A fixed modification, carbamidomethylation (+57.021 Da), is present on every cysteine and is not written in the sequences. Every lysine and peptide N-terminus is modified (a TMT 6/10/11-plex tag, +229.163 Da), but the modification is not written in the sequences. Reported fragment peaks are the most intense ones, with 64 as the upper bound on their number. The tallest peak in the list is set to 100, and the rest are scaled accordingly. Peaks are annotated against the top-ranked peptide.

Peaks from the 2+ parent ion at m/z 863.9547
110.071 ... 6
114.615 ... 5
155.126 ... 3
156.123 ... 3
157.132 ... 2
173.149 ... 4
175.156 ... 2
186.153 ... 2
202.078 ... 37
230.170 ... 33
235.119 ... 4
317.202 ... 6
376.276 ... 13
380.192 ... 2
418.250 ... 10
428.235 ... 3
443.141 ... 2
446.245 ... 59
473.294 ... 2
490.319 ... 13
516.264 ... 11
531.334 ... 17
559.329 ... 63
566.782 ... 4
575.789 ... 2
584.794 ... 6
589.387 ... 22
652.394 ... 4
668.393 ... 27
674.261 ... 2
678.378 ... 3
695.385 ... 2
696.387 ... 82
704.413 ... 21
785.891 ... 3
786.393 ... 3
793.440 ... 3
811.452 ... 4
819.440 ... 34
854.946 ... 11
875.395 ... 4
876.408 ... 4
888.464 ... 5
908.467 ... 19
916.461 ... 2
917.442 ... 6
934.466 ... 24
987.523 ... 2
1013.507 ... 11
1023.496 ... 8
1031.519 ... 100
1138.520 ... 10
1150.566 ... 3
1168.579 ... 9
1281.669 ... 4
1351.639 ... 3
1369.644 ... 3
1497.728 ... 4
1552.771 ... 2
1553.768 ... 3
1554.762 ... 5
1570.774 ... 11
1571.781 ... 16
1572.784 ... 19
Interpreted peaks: 110.07 Imm-H; 230.17 intact tag; 235.12 internal HP; 317.20 b1; 376.28 y1; 380.19 internal EIH; 418.25 a2; 428.24 b2-H2O; 443.14 internal PN(deam)DD; 446.25 b2; 473.29 y2-NH3; 490.32 y2; 516.26 y7++; 531.33 a3; 559.33 b3; 575.79 y8-H2O++; 584.79 y8++; 589.39 y3; 668.39 a4; 678.38 b4-H2O; 696.39 b4; 704.41 y4; 793.44 b5; 819.44 y5; 854.95 precursor-H2O++; 908.47 b6; 916.46 y6-H2O; 917.44 y6-NH3; 934.47 y6; 1013.51 y7-H2O; 1023.50 b7; 1031.52 y7; 1138.52 b8; 1150.57 y8-H2O; 1168.58 y8; 1281.67 y9; 1351.64 b10
Leading candidate: SEIHPN(deam)DDVNK
How sure: 99%
Could also be: none close
Modified residues: deamidation on N6
Formula: C68[13C]8H121N17[15N]2O26
Calculated monoisotopic mass: 1725.8939 Da
Intensity explained: 80%
Bond coverage: 10 of 10
Source protein: Fumarate hydratase class II (fumC, A0A411DP64)
Residues: 126-136
Precursor neutral mass: 1725.895 Da

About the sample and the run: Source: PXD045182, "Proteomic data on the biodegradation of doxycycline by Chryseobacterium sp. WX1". Sample species: Chryseobacterium sp. P567. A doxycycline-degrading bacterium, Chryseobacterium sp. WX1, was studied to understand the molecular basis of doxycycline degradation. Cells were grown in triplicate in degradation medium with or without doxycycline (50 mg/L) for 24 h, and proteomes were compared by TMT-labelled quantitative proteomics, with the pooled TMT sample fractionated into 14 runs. Recorded for this sample: strain: WX1; material: cells; time: 24 h; medium: doxycycline degradation medium. Protease for the digest: trypsin. How were the spectra acquired? On Orbitrap Exploris 480, using HCD.